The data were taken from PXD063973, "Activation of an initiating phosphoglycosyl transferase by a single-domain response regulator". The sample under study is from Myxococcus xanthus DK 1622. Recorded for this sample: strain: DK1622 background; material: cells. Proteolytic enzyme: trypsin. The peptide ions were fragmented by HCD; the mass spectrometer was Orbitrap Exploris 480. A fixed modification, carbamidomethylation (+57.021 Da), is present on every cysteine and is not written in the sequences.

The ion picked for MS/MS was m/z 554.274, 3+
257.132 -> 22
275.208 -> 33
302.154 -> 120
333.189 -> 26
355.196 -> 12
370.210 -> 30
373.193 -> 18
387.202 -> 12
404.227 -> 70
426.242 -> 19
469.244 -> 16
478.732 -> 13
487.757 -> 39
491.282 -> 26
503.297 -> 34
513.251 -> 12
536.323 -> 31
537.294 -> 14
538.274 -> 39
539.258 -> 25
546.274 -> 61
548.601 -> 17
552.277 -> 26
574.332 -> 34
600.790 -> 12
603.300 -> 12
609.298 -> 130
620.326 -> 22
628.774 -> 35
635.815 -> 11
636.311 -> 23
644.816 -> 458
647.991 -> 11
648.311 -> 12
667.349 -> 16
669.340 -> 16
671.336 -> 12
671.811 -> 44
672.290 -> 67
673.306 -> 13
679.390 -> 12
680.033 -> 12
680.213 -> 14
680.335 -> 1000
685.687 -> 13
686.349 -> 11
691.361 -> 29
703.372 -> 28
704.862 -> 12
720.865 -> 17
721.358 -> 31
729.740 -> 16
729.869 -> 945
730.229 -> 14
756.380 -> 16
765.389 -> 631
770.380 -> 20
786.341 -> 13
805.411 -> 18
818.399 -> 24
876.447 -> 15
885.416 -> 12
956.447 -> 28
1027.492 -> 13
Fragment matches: 302.154 b3+ | 333.189 y3+ | 373.193 b4+ | 387.202 y4-NH3+ | 404.227 y4+ | 487.757 y9++ | 503.297 y5+ | 548.601 parent-NH3+++ | 552.277 y10++ | 574.332 y6+ | 600.790 y11-NH3++ | 609.298 y11++ | 635.815 y12-H2O++ | 644.816 y12++ | 671.336 y13-H2O++ | 680.335 y13++ | 686.349 y7-NH3+ | 703.372 y7+ | 720.865 y14-H2O++ | 721.358 y14-NH3++ | 729.869 y14++ | 756.380 y15-H2O++ | 765.389 y15++ | 818.399 y8+
Top candidate: MAVAANERDEAVASAR (prob. 99%)
Calculated monoisotopic mass: 1659.7999 Da
Explained intensity: 81%
Species: Myxococcus xanthus
Observed mass: 1659.800 Da